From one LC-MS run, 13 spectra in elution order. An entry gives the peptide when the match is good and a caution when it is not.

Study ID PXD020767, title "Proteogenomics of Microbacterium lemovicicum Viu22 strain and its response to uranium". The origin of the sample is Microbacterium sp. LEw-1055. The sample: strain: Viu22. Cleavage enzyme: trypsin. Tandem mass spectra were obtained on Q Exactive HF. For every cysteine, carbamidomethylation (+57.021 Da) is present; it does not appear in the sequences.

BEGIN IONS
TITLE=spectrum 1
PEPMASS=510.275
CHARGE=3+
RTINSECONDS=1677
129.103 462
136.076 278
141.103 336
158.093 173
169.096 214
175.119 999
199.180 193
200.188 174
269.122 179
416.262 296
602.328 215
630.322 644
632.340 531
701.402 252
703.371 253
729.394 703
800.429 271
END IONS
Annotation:
internal PA-28 141.103
y1-17 158.093
internal PA 169.096
y1 175.119
y4 416.262
a6 602.328
b6 630.322
y6 632.340
y7 703.371
b7 729.394
y8 800.429
Peptide candidates:
1. TGDRTVVPASEAVAR (good)
Matched intensity: 75% | Neutral mass: 1527.803 Da

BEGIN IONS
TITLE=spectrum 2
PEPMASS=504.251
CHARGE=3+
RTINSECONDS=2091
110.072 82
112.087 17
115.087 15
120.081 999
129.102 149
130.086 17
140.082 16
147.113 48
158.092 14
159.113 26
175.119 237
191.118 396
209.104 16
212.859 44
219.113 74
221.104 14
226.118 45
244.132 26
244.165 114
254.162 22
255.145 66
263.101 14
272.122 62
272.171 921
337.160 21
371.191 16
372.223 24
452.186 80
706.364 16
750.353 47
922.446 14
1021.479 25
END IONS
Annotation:
imm(H) 110.072
imm(R-17) 112.087
imm(F) 120.081
y1-17 158.092
y1 175.119
a2 191.118
internal HA 209.104
b2 219.113
y2-18 254.162
y2-17 255.145
internal FD 263.101
internal DGV 272.122
y2 272.171
internal AQH 337.160
internal DGVV 371.191
internal HAQD 452.186
y8 922.446
Peptide candidates:
1. AFDGVVAQHAQDPR (good)
Matched intensity: 83% | Neutral mass: 1509.731 Da

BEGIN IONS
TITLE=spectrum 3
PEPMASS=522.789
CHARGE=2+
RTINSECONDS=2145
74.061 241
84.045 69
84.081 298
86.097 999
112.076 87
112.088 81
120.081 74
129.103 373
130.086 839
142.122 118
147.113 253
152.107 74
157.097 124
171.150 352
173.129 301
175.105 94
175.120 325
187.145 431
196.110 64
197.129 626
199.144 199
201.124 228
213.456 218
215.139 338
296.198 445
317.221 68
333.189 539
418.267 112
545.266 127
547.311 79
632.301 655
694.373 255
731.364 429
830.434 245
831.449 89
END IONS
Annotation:
imm(T) 74.061
imm(L/I) 86.097
imm(R-17) 112.088
internal VV-28 171.150
internal TV-28 173.129
y1 175.120
a2 187.145
b2-18 197.129
internal VV 199.144
internal TV 201.124
b2 215.139
b3-18 296.198
y3 333.189
y5 545.266
y6 632.301
b7-18 694.373
y7 731.364
y8 830.434
Peptide candidates:
1. LTVVSPDTGR (firm)
Matched intensity: 69% | Neutral mass: 1043.563 Da

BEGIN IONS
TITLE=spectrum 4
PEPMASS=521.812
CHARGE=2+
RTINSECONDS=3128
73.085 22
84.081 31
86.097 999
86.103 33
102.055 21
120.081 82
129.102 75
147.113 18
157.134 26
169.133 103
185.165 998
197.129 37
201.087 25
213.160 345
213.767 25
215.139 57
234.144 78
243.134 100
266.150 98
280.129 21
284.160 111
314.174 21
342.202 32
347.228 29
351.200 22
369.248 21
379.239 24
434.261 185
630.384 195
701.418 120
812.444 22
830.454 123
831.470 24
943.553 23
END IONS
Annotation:
imm(K-17) 84.081
imm(L/I) 86.097
imm(E) 102.055
y1-18 129.102
y1 147.113
internal PV-28 169.133
a2 185.165
internal PV 197.129
internal EA 201.087
b2 213.160
internal LE-28 215.139
y2 234.144
internal LE 243.134
internal PVS-18 266.150
internal PVS 284.160
b3 342.202
y3 347.228
y4 434.261
y6 630.384
y7 701.418
y8-18 812.444
y8 830.454
y9 943.553
Peptide candidates:
1. VLEAPVSLSK (firm)
Matched intensity: 92% | Neutral mass: 1041.609 Da

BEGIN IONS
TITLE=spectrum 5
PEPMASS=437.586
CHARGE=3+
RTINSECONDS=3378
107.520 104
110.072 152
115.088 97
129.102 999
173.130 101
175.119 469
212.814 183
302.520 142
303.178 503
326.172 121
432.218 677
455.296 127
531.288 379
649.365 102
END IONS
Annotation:
y1 175.119
y2 303.178
internal LPD 326.172
y3 432.218
b5 455.296
y4 531.288
b7-18 649.365
Peptide candidates:
1. GGVKLPDLVEQR (good)
Matched intensity: 57% | Neutral mass: 1309.736 Da

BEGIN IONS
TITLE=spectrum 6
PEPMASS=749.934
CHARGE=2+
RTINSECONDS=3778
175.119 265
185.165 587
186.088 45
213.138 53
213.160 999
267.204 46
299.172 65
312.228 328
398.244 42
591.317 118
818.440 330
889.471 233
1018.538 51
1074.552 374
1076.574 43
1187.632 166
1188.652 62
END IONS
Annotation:
y1 175.119
a2 185.165
internal GQ 186.088
b2 213.160
internal LGQ 299.172
b3 312.228
y5 591.317
y8 818.440
y9 889.471
y11 1074.552
y12 1187.632
Peptide candidates:
1. IVVLGQAGAVSETVR (firm)
Matched intensity: 92% | Neutral mass: 1497.853 Da

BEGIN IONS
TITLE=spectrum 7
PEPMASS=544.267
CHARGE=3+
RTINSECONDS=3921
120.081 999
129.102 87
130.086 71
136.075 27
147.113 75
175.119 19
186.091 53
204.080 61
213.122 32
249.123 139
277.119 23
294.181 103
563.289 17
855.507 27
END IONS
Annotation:
imm(F) 120.081
y1-18 129.102
y1-17 130.086
y1 147.113
a2 249.123
b2 277.119
y2 294.181
Peptide candidates:
1. FENGPHDLAAGDIFK (tentative)
Neutral mass: 1629.779 Da

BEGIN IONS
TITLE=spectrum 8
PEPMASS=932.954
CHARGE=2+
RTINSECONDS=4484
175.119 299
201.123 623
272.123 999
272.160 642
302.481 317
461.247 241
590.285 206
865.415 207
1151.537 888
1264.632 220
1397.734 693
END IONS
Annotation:
y1 175.119
b3 272.123
internal LGT 272.160
y4 461.247
y5 590.285
y7 865.415
y10 1151.537
y11 1264.632
Peptide candidates:
1. VGDLTDLGTQFQETGQR (good)
Matched intensity: 69% | Neutral mass: 1863.893 Da

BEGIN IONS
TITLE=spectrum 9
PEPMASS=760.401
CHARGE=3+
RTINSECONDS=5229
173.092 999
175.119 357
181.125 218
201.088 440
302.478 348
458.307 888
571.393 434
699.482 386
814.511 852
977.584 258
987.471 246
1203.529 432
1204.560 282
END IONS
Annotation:
a2 173.092
y1 175.119
b2 201.088
y4 458.307
y5 571.393
y6 699.482
y7 814.511
y8 977.584
b9 987.471
b11 1203.529
Peptide candidates:
1. AEETADRTLTDVYDKIGLLR (good)
Matched intensity: 86% | Neutral mass: 2278.181 Da

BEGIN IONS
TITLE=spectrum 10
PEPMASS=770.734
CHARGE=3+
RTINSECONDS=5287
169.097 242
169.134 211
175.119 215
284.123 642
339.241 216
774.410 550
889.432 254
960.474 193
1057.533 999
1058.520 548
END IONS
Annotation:
internal PA 169.097
y1 175.119
internal PAD 284.123
y8 774.410
y9 889.432
y10 960.474
b10 1057.533
Peptide candidates:
1. LGTIIDDSLEPVPADASAAEVAR (tentative)
Neutral mass: 2309.180 Da

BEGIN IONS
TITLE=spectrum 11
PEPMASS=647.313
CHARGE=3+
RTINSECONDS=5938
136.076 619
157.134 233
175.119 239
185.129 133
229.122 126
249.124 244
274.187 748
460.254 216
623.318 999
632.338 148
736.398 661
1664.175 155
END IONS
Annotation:
imm(Y) 136.076
internal LA-28 157.134
y1 175.119
internal LA 185.129
a2 249.124
y2 274.187
y4 460.254
y5 623.318
y6 736.398
Peptide candidates:
1. EFVEDLAEDGVIYGEVR (good)
Matched intensity: 91% | Neutral mass: 1938.917 Da

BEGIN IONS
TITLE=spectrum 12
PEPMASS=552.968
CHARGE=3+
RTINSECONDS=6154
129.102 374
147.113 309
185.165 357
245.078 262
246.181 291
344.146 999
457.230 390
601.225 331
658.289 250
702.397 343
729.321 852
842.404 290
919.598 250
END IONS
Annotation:
y1-18 129.102
y1 147.113
internal ED 245.078
y2 246.181
internal VED 344.146
internal IVED 457.230
internal PADDMA 601.225
b6 658.289
y6 702.397
b7 729.321
b8 842.404
Peptide candidates:
1. KPADDMAIIVEDLVK (good)
Matched intensity: 89% | Neutral mass: 1655.882 Da

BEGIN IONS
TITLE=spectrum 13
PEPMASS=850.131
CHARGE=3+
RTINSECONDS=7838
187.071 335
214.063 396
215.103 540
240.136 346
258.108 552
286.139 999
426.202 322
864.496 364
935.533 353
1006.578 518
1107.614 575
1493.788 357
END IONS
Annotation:
internal DA 187.071
b2 215.103
internal DAA 258.108
b3 286.139
y8 864.496
y9 935.533
y10 1006.578
y11 1107.614
y15 1493.788
Peptide candidates:
1. VDAAASVVASALSDALTAAGVVHTVPR (good)
Matched intensity: 81% | Neutral mass: 2547.371 Da